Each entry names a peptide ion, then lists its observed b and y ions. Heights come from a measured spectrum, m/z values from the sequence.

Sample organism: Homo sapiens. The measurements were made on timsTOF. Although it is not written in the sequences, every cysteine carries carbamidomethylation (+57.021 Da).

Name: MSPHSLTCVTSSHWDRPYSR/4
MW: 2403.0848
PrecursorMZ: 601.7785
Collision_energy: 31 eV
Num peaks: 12
522.267 23 y(4)
558.770 31 y(8)++
602.286 40 y(9)++
645.802 40 y(10)++
653.308 21 b(6)
678.368 21 y(5)
696.326 100 y(11)++
745.860 31 y(12)++
876.400 11 y(14)++
914.386 22 b(8)
976.458 26 y(16)++
1044.987 9 y(17)++

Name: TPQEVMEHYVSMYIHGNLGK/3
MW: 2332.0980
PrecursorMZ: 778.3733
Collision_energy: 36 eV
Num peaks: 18
313.174 43 y(6)++
431.261 48 y(4)
476.713 100 b(8)++
488.283 56 y(5)
555.277 51 b(5)
558.245 59 b(9)++
607.779 46 b(10)++
625.342 76 y(6)
651.295 44 b(11)++
691.350 46 y(12)++
738.426 50 y(7)
759.880 57 y(13)++
815.360 48 b(7)
889.921 31 y(15)++
923.419 34 b(15)++
1032.530 81 y(9)
1068.006 66 y(18)++
1119.562 80 y(10)

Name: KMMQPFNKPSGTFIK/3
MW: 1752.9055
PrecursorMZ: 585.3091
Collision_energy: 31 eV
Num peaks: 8
375.213 100 y(7)++
391.183 63 b(3)
519.242 57 b(4)
623.807 51 b(11)++
749.419 57 y(7)
763.363 42 b(6)
813.413 88 y(14)++
991.557 84 y(9)

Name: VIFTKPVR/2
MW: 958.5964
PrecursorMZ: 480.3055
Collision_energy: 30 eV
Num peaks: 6
360.228 30 b(3)
371.240 12 y(3)
499.335 50 y(4)
600.383 62 y(5)
747.451 100 y(6)
860.535 6 y(7)

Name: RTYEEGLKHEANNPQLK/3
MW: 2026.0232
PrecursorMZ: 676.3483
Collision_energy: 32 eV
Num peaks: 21
260.197 29 y(2)
485.308 45 y(4)
525.770 69 y(9)++
557.786 53 b(9)++
599.351 25 y(5)
622.307 38 b(10)++
674.870 42 y(12)++
679.305 64 b(5)
713.394 35 y(6)
714.847 25 b(12)++
736.326 13 b(6)
771.868 100 b(13)++
784.431 38 y(7)
849.410 14 b(7)
884.424 48 b(15)++
885.444 38 y(15)++
913.474 33 y(8)
940.966 52 b(16)++
977.505 26 b(8)
1050.533 14 y(9)
1243.607 23 b(10)